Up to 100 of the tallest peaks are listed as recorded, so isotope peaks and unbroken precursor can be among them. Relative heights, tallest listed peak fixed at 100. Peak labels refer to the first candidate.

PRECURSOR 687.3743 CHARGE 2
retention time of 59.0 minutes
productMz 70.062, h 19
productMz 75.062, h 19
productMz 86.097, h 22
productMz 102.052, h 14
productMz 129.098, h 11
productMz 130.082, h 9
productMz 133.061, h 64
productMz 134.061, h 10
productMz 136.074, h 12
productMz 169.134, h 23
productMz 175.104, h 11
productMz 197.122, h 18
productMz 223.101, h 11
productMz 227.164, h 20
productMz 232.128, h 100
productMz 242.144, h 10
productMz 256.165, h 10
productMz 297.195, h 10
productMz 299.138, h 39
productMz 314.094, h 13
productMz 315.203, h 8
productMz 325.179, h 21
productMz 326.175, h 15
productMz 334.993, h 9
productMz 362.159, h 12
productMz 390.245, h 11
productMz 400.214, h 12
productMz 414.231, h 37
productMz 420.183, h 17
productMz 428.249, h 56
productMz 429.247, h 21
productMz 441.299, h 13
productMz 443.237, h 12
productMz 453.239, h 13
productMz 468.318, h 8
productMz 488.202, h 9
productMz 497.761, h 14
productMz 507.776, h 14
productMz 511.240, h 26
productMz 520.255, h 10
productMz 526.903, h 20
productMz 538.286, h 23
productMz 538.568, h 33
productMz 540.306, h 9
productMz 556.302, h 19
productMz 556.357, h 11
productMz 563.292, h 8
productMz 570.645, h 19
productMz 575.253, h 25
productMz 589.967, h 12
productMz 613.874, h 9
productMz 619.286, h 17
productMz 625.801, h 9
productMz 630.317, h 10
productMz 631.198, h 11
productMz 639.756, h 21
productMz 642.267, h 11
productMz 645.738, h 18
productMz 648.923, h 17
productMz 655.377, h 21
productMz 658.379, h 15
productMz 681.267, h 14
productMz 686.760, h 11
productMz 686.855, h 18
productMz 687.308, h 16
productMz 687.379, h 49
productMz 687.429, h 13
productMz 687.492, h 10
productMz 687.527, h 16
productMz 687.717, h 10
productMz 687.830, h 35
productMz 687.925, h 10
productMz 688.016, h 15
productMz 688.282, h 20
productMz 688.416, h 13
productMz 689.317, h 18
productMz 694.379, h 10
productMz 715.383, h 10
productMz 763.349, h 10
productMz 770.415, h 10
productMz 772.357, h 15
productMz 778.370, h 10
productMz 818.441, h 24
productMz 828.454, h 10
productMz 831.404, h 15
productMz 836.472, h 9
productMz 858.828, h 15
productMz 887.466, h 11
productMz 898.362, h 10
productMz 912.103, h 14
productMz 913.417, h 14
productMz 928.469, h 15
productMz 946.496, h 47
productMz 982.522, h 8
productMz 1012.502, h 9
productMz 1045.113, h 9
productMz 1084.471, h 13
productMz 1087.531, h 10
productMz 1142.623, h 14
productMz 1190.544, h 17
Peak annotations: 133.061 (y1); 232.128 (y2); 428.249 (y4); 556.302 (y5); 256.165 (b3); 414.231 (b5); 655.377 (b7); 818.441 (b8); 946.496 (b9); 1142.623 (b11); 928.469 (b9-H2O); 70.062 (immonium P); 86.097 (immonium L/I); 136.074 (immonium Y)
Peptide call: AAISALQYQPVVN
Reliability: firm
Theoretical neutral mass: 1372.7351 Da
Precursor mass error: -0.7 ppm
Matched intensity: 27%
Residues the ladder does not order: A1-I3, S4-A5, L6-Q7, P10-V11

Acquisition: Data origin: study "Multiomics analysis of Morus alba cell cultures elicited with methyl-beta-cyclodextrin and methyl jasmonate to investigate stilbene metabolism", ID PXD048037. The sample under study is from Morus alba. Experimental condition: material: suspension culture cells; extract: total protein, phenol extraction, tryptic digest. Digested with trypsin. The measurements used 6550 iFunnel Q-TOF LC/MS as the mass spectrometer and CID for fragmentation.